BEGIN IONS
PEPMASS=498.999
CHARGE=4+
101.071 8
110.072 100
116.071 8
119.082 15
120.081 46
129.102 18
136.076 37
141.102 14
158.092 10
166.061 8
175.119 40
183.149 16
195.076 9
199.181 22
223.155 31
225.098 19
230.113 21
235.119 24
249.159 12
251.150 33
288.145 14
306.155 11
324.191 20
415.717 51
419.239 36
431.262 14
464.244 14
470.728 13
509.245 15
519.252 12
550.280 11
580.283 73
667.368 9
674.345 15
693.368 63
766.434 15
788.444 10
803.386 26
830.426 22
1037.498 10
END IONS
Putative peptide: ILYSHLDNPHEQDIE[+14.0157]R - 40%
Observed mass: 1991.967 Da
Fragment matches: 101.071 [Q immonium] | 110.072 [H immonium] | 136.076 [Y immonium] | 158.092 [y1-NH3] | 175.119 [y1] | 199.181 [a2] | 431.262 [y3] | 470.728 [y7^2] | 519.252 [y8^2] | 674.345 [y5] | 803.386 [y6] | 1037.498 [y8]

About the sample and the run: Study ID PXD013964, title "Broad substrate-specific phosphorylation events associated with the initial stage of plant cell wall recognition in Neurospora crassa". This sample is of Neurospora crassa origin. Experimental condition: strain: FGSC 2489; genotype: wild type; medium: Vogel's salts, pre-grown on 2% sucrose; treatment: glucomannodextrins; dose: 2 mM; time: 2 minute. Protein cleavage by trypsin. Spectra were acquired on Q Exactive.